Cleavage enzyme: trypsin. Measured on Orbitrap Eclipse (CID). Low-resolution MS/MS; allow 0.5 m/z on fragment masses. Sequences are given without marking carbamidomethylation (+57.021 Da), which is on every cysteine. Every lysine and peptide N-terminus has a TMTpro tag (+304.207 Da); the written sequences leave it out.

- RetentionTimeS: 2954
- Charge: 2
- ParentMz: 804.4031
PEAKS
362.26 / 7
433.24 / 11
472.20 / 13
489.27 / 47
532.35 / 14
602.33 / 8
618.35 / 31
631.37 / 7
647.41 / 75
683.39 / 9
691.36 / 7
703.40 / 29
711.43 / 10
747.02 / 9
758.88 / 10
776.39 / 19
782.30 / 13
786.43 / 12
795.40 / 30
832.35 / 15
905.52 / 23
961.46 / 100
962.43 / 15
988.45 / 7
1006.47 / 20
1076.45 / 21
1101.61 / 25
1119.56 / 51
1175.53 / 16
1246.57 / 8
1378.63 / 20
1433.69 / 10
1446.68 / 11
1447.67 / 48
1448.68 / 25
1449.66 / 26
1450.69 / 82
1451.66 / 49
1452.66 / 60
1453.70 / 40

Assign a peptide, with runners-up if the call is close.
GAVDEETLPCGR
Confidence in the match: 0.99
Alternatives: nothing close

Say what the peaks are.
961.46 is y8 | 647.41 is b4 | 1119.56 is b8 | 489.27 is y4 | 795.40 is prec-18(2+) | 703.40 is y6 | 1101.61 is b8-18 | 905.52 is b6 | 1076.45 is y9 | 1006.47 is b7 | 776.39 is b5 | 1175.53 is y10 | 832.35 is y7 | 962.43 is y8 M+1 | 532.35 is b3 | 472.20 is y4-17 or y8-18(2+) | 433.24 is b2 | 1433.69 is b11 | 602.33 is y5 | 1246.57 is y11 | 988.45 is b7-18 | 362.26 is b1

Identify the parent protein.
Asp23/Gls24 family envelope stress response protein (KY5_6524, A0A291QIY6), residues 9 to 20.